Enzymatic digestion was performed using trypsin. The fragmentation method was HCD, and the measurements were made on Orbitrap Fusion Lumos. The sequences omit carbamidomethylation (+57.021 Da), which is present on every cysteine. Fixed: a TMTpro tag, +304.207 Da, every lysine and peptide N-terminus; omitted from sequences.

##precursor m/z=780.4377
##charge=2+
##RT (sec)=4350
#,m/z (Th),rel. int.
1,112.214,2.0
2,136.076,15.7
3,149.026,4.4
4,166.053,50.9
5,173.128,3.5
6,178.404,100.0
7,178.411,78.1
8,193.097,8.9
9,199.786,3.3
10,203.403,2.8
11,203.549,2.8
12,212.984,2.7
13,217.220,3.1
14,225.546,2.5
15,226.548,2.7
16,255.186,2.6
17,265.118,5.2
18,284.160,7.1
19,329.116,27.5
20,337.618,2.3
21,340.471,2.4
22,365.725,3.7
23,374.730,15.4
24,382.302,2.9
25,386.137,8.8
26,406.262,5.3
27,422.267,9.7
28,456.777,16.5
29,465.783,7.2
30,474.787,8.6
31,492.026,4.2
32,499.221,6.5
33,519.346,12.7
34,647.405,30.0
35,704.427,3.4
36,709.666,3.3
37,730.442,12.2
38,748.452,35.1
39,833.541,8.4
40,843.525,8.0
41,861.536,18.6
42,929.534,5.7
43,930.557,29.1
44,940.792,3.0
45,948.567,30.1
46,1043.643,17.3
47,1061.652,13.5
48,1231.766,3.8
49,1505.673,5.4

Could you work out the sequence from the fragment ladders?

The precursor's neutral mass is 1558.861 Da, given m/z 780.4377 and charge 2+.

Beginning at water plus a proton (19.018), read the y ions from the C-terminus:
y1 166.053: +147.035 = M(+15.99)
y2 329.116: +163.063 = Y
y3 386.137: +57.021 = G
y4 499.221: +113.084 = L/I
What is left from the last y ion to MH+: 1060.65 = a stretch that the mass alone does not identify

b series read N-terminus first; origin at a proton (1.007):
b1 406.262: +405.255 = T with the terminal +304.21
b2 519.346: +113.084 = L/I
b3 647.405: +128.059 = Q
b4 748.452: +101.047 = T
b5 861.536: +113.084 = L/I
b6 948.567: +87.031 = S
b7 1061.652: +113.085 = L/I
b9 1231.766: +170.114 = tentatively A + V, or G + L/I, order unknown
From the last b ion to the whole peptide (MH+ - H2O): 310.09 = tentatively M(+15.99) + Y, order unknown

The sequence assigned to this spectrum is TLQTISLLGYM[+15.9949], and its computed mass is 1558.860 Da. These steps cannot tell L from I.

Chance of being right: 99%
Identified fragments: {"immonium Y": 136.08, "y1+": 166.05, "y2-CH4SO+": 265.12, "y2+": 329.12, "y3+": 386.14, "b1+": 406.26, "y4+": 499.22, "b2+": 519.35, "b3+": 647.41, "b4-H2O+": 730.44, "b4+": 748.45, "a5+": 833.54, "b5-H2O+": 843.53, "b5+": 861.54, "b6-H2O+": 930.56, "b6+": 948.57, "b7-H2O+": 1043.64, "b7+": 1061.65, "b9+": 1231.77}